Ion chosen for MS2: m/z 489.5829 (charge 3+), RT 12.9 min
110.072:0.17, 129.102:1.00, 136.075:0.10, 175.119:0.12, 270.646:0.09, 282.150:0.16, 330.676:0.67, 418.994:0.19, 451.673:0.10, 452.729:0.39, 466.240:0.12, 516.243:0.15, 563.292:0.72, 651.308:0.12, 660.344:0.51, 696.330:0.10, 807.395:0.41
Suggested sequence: ERETYKPPYGAR, high
Chemical formula: C65H99N19O20 | Theoretical neutral mass: 1465.7314 Da | Error: -3.1 ppm | Share of listed intensity explained: 65% | Protein match: DNA-directed RNA polymerase subunit beta' (rpoC, Q9AAU1) | Protein positions: 984-995 | Species: Caulobacter vibrioides | Measured neutral mass: 1465.727 Da
Interpreted peaks: y1 +R = 175.119, y4 +YGA = 466.240, y5 +P = 563.292, y5 2+ = 282.150, y6 +P = 660.344, y6 2+ = 330.676, b4 = 516.243, b6 +YK = 807.395, b7 2+ +P = 452.729, immonium Y = 136.075

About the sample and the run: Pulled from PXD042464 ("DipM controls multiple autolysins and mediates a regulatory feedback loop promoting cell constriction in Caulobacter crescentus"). Species: Caulobacter vibrioides. Conditions of this sample: strain: NA1000 derivative; material: cells; extract: anti-FLAG co-immunoprecipitation after formaldehyde crosslinking. Proteins were proteolysed with trypsin. How were the spectra acquired? On Q Exactive Plus, using HCD.